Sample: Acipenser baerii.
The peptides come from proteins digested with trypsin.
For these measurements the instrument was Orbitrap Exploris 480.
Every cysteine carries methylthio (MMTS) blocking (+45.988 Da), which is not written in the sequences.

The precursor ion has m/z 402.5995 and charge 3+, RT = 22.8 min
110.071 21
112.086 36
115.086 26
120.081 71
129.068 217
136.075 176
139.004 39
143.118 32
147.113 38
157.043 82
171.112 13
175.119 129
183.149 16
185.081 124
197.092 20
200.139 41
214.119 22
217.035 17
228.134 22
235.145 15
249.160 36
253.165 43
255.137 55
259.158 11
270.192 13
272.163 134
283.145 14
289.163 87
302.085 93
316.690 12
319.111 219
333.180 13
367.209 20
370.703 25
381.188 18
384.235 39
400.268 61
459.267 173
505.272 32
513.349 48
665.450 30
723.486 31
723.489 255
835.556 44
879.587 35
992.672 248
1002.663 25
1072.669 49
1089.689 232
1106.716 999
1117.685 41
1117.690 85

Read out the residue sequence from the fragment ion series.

From precursor m/z 402.5995 and charge 3+, the neutral mass comes to 1204.777 Da.

y series, read from the C-terminus, starting from water plus a proton (19.018):
y1 175.119: +156.101 = R
y3 400.268: +225.149 = possibly K + P
y4 513.349: +113.081 = L/I
y6 723.489: +210.140 = possibly L/I + P
y7 879.587: +156.098 = R
y8 992.672: +113.085 = L/I
y9 1106.716: +114.044 = N
From the final y ion to the full peptide (MH+): 99.07 = V

Putting the steps together: VNLR(210.140 Da)L(225.149 Da)R. This is not a full sequence. Leu and Ile weigh the same, so both are written L.

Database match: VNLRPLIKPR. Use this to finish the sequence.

PL accounts for the 210.140 gap (calc. 210.137).
KP accounts for the 225.149 gap (calc. 225.148).
Its calculated mass is 1204.777 Da, and the precursor gives 1204.777.

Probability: 99%
Explained peaks:
112.086 → Imm-R-NH3
175.119 → y1
197.092 → b2-NH3
200.139 → int(NL-CO)
214.119 → b2
228.134 → int(NL)
270.192 → int(LR)
384.235 → int(NLR)
400.268 → y3
513.349 → y4
723.489 → y6
879.587 → y7
992.672 → y8
1089.689 → y9-NH3
1106.716 → y9